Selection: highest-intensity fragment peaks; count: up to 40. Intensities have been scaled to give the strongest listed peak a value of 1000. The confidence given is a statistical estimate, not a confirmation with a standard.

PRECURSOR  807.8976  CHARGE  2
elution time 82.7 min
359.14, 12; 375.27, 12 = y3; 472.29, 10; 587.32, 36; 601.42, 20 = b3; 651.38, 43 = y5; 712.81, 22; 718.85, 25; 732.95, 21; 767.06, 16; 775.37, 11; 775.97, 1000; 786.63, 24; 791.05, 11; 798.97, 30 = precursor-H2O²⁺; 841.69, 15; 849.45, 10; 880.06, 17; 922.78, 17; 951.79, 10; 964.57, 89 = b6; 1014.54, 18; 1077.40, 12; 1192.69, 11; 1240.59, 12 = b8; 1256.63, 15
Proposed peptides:
1. [+229.1629]-EIETFDM[+15.9949]ESLR	highly likely
Molecular formula: C66[13C]4H112N15[15N]O25S
Calculated monoisotopic mass: 1613.7810 Da
Bond coverage: 3 of 10
From protein: Serine/threonine-protein kinase TAO3 (TAOK3, Q9H2K8)
Position in protein: 871-881
Organism: Homo sapiens
Observed mass: 1613.781 Da

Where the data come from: This sample is of Homo sapiens origin. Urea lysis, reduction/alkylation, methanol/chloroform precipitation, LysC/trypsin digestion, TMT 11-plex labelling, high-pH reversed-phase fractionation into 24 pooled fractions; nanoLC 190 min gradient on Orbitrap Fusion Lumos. The sample: run type: fraction series; strain: Jurkat; material: cells; health: T-cell acute lymphoblastic leukemia cell line; time: 4 hours; tmt channels: vehicle (DMSO) x3, ALV1 1 µM, ALV2 1 µM; fraction: 24. The digesting enzyme was trypsin. Acquisition: CID on Orbitrap Fusion Lumos. MS2 resolution: low (0.5 m/z tolerance).